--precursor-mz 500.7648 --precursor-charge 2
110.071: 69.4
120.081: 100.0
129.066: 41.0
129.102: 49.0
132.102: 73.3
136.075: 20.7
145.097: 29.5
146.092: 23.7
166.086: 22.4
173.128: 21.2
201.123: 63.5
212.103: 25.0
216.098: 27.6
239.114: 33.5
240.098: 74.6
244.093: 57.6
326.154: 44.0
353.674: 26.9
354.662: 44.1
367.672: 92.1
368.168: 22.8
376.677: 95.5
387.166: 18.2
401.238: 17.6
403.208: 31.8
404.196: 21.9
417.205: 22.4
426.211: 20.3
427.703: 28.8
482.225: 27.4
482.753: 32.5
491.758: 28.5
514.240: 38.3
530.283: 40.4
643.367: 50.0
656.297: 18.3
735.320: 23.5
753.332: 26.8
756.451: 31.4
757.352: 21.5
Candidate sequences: {"QQFQHTVL": 0.80}
Measured neutral mass: 999.515 Da
Assigned peaks:
110.071: 69.4 "immonium H"
120.081: 100.0 "immonium F"
129.066: 41.0 "?"
129.102: 49.0 "?"
132.102: 73.3 "y1"
136.075: 20.7 "?"
145.097: 29.5 "?"
146.092: 23.7 "?"
166.086: 22.4 "?"
173.128: 21.2 "internal TV-CO"
201.123: 63.5 "internal TV"
212.103: 25.0 "?"
216.098: 27.6 "?"
239.114: 33.5 "b2-H2O"
240.098: 74.6 "b2-NH3"
244.093: 57.6 "?"
326.154: 44.0 "b5-H2O^2"
353.674: 26.9 "?"
354.662: 44.1 "?"
367.672: 92.1 "?"
368.168: 22.8 "?"
376.677: 95.5 "b6-H2O^2"
387.166: 18.2 "b3-NH3"
401.238: 17.6 "?"
403.208: 31.8 "?"
404.196: 21.9 "b3"
417.205: 22.4 "?"
426.211: 20.3 "b7-H2O^2"
427.703: 28.8 "?"
482.225: 27.4 "?"
482.753: 32.5 "?"
491.758: 28.5 "prec-H2O^2"
514.240: 38.3 "b4-H2O"
530.283: 40.4 "?"
643.367: 50.0 "?"
656.297: 18.3 "?"
735.320: 23.5 "?"
753.332: 26.8 "b6-NH3"
756.451: 31.4 "?"
757.352: 21.5 "?"

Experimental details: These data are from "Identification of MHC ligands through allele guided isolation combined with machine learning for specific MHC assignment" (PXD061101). Organism(s): Homo sapiens. Experimental condition: strain: LP-1; material: cell line MHC class I immunopeptides; extract: 35% acetonitrile C18 elution. Which protease was used? None; the peptides were measured undigested. MS2 spectra: HCD, acquired on Q Exactive.